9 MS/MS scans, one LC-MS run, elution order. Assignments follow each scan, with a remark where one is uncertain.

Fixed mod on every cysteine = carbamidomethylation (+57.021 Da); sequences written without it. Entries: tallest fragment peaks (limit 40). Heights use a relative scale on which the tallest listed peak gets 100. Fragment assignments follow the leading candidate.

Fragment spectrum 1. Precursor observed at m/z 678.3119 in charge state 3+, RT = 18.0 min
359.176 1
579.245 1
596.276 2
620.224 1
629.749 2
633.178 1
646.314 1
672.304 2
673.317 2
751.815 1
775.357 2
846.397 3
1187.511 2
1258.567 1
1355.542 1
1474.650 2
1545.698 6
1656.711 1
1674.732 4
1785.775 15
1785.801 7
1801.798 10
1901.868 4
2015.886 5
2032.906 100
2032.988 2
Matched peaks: 646.314 y5; 775.357 y6; 846.397 y7; 673.317 y10^2; 1474.650 y11; 1545.698 y12; 1674.732 y13; 1901.868 y15; 359.176 b3; 1187.511 b9; 1258.567 b10; 751.815 b12^2; 1656.711 y13-H2O; 1785.775 y14-NH3; 672.304 p-H2O^3; 2032.906 p
First choice: MVQEAEKY[Phospho]KAEDEVQR
Certainty: probable, 90%
Other possibilities: -

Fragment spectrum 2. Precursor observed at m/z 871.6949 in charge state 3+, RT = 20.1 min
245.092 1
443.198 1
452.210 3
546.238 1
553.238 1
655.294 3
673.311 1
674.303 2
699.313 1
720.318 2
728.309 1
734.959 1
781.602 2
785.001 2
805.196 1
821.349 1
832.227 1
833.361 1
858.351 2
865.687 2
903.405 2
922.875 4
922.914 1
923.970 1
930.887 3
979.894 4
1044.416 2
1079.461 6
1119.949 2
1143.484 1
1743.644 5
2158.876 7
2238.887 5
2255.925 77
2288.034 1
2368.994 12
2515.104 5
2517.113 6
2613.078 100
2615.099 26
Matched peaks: 903.405 y9; 452.210 y9^2; 922.875 y17^2; 979.894 y18^2; 1044.416 y19^2; 2158.876 y20; 2255.925 y21; 2368.994 y22; 655.294 b6; 443.198 y9-H2O^2; 2238.887 y21-NH3; 1079.461 y21-H3PO4^2; 1119.949 y21-NH3^2; 699.313 b13-NH3^2; 930.887 b17-H2O^2; 865.687 p-H2O^3; 2613.078 p
First choice: EDLPAENGETKTEES[Phospho]PASDEAGEK
Certainty: likely, 80%
Other possibilities: EDLPAENGETKT[Phospho]EESPASDEAGEK - unlikely, 5%
Positional isomers that this scan does not fully resolve.

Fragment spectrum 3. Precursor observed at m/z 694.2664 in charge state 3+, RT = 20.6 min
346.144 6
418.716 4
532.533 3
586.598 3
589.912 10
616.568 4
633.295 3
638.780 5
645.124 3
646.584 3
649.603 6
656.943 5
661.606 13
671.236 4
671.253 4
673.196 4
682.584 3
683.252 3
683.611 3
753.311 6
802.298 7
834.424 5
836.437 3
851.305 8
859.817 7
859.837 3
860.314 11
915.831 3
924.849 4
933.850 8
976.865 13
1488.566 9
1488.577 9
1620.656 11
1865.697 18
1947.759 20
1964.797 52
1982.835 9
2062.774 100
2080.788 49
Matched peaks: 834.424 y7; 1488.577 y12; 802.298 y13^2; 859.817 y14^2; 1865.697 y15; 976.865 y16^2; 638.780 y11-H3PO4^2; 753.311 y13-H3PO4^2; 1620.656 y14-H3PO4; 851.305 y14-NH3^2; 924.849 y15-NH3^2; 346.144 b3-NH3; 661.606 p-H3PO4^3; 2080.788 p; 860.314 y14^2+i
First choice: QSFDDNDS[Phospho]EELEDKDSK
Certainty: likely, 80%
Other possibilities: QSFDDNDSEELEDKDS[Phospho]K - unlikely, 5%
Positional isomers that this scan does not fully resolve.

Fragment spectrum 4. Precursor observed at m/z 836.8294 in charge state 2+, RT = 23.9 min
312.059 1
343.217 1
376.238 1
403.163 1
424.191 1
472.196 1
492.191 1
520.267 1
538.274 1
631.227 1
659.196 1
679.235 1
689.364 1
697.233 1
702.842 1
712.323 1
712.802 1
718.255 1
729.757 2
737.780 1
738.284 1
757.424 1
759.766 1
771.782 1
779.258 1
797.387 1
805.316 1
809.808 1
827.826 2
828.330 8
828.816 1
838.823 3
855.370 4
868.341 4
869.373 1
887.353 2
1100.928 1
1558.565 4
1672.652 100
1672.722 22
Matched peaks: 492.191 y4; 805.316 y7; 403.163 y7^2; 729.757 y11^2; 538.274 b4; 868.341 b6; 771.782 y12-NH3^2; 520.267 b4-H2O; 827.826 p-H2O^2; 1672.652 p
First choice: LTWHSY[Phospho]PSEDDDK
Certainty: possible, 55%
Other possibilities: LTWHS[Phospho]YPSEDDDK - unlikely, 30%
Positional isomers that this scan does not fully resolve.

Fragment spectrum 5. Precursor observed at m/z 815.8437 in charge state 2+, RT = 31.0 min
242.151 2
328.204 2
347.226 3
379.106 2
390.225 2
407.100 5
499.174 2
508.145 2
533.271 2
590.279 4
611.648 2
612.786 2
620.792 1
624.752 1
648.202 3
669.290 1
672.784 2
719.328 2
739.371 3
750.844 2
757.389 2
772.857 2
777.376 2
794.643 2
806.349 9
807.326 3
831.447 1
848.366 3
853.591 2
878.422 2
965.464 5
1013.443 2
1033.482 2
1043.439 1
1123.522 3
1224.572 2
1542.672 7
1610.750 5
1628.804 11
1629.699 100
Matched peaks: 347.226 y3; 878.422 y8; 965.464 y9; 1123.522 y11; 1224.572 y12; 612.786 y12^2; 407.100 b2; 508.145 b3; 648.202 b5-H2O; 379.106 a2; 807.326 p-NH3^2
First choice: YY[Phospho]TSASGDEMVSLK
Certainty: probable, 90%
Other possibilities: -

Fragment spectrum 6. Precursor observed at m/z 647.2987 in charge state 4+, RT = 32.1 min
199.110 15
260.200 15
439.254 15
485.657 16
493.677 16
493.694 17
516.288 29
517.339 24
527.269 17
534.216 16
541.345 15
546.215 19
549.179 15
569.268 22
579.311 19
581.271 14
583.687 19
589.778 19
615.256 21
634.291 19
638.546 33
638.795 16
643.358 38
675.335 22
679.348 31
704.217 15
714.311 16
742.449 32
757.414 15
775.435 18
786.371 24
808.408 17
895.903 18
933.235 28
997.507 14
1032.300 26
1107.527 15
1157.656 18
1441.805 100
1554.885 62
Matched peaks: 517.339 y4; 579.311 y10^2; 643.358 y11^2; 1441.805 y13; 1554.885 y14; 589.778 y19^4; 933.235 b6; 1032.300 b7; 757.414 y6-NH3; 997.507 y17-H2O^2
First choice: ETTY[Phospho]Y[Phospho]DVLGVKPNATQEELKK
Certainty: likely, 70%
Other possibilities: ETT[Phospho]Y[Phospho]YDVLGVKPNATQEELKK - unlikely, 5%; ET[Phospho]TY[Phospho]YDVLGVKPNATQEELKK - unlikely, 5%
Positional isomers that this scan does not fully resolve.

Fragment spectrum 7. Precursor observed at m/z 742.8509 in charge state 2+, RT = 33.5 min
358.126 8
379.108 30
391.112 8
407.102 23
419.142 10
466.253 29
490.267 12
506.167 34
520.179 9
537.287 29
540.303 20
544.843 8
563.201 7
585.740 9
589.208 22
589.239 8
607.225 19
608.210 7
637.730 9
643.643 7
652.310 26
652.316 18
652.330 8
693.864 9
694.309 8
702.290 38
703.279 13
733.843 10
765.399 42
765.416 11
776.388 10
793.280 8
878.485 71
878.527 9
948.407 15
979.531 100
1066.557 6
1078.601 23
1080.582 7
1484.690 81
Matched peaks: 466.253 y4; 537.287 y5; 652.316 y6; 765.399 y7; 878.485 y8; 979.531 y9; 490.267 y9^2; 1078.601 y10; 407.102 b2; 506.167 b3; 607.225 b4; 948.407 b7; 589.208 b4-H2O; 702.290 b5-H2O; 379.108 a2; 693.864 p-H3PO4^2; 733.843 p-H2O^2; 1484.690 p
First choice: Y[Phospho]YVTIIDAPGHR
Certainty: probable, 85%
Other possibilities: YY[Phospho]VTIIDAPGHR - unlikely, 10%
Positional isomers that this scan does not fully resolve.

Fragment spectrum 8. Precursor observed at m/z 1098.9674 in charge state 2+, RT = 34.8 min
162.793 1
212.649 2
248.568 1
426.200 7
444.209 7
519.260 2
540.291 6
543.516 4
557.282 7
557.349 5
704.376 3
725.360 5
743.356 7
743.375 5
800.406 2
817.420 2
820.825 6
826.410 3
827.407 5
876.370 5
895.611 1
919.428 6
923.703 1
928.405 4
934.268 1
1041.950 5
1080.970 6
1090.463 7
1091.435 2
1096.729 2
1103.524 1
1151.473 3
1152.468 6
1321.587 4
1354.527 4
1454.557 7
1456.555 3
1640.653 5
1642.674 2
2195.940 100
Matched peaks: 876.370 y8; 1151.473 y10; 1454.557 y13; 1640.653 y14; 820.825 y14^2; 444.209 b4; 743.375 b6; 1321.587 b11; 426.200 b4-H2O; 725.360 b6-H2O; 826.410 b7-H2O; 827.407 b7-NH3; 1090.463 p-NH3^2
First choice: DNLTLWTSDM[Oxidation]QGDGEEQNK
Certainty: probable, 90%
Other possibilities: -

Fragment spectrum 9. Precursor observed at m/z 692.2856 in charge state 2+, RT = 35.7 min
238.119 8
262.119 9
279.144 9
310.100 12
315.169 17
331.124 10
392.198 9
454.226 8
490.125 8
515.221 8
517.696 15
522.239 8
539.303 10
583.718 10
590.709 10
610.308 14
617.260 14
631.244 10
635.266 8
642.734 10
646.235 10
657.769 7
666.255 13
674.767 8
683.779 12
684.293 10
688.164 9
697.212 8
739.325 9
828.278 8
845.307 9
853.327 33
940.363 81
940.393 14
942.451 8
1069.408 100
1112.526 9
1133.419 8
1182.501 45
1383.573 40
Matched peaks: 392.198 y3; 610.308 y5; 853.327 y6; 940.363 y7; 1069.408 y8; 1182.501 y9; 635.266 y10^2; 315.169 b3; 845.307 b7; 522.239 y4-NH3; 828.278 b7-NH3; 683.779 p-NH3^2; 1383.573 p; 262.119 int(FN)
First choice: NSLESY[Phospho]AFNMK
Certainty: confident, 99%
Other possibilities: -

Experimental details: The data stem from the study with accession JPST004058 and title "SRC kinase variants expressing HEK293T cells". The specimen is from Homo sapiens. Sample conditions: strain: HEK293T; material: cell lysate; extract: TiO2 phosphopeptide enrichment. Digestion enzyme: trypsin.